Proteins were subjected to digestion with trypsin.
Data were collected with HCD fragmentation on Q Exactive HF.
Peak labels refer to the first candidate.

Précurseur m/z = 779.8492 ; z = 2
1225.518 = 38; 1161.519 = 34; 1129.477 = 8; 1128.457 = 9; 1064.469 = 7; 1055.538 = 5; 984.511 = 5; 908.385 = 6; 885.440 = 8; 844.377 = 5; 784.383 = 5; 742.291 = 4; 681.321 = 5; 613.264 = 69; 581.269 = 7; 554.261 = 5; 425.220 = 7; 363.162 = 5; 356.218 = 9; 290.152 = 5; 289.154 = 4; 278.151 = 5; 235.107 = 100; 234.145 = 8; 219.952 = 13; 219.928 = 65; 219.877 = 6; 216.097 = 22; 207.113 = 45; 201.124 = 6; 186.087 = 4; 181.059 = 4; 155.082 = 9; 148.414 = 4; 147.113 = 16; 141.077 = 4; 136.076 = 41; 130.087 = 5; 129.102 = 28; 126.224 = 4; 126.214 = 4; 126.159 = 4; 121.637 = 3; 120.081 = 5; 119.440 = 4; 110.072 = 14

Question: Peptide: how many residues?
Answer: It contains 13 residues.

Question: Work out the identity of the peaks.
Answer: 129.102 [y1-H2O], 130.087 [y1-NH3], 136.076 [imm Y], 147.113 [y1], 155.082 [internal-PG], 207.113 [a2], 234.145 [y2], 235.107 [b2], 613.264 [y10^2], 681.321 [y6-CH4SO], 844.377 [y7-CH4SO], 908.385 [y7], 1064.469 [y9-CH4SO], 1128.457 [y9], 1161.519 [y10-CH4SO], 1225.518 [y10]

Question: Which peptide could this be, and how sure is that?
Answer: YAVPGYYM(+15.99)NSYSK
Reliability: very strong
Other candidates: none found

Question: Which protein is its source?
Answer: Putative hydroxypyruvate isomerase (Gip, P36951), residues 150 to 162.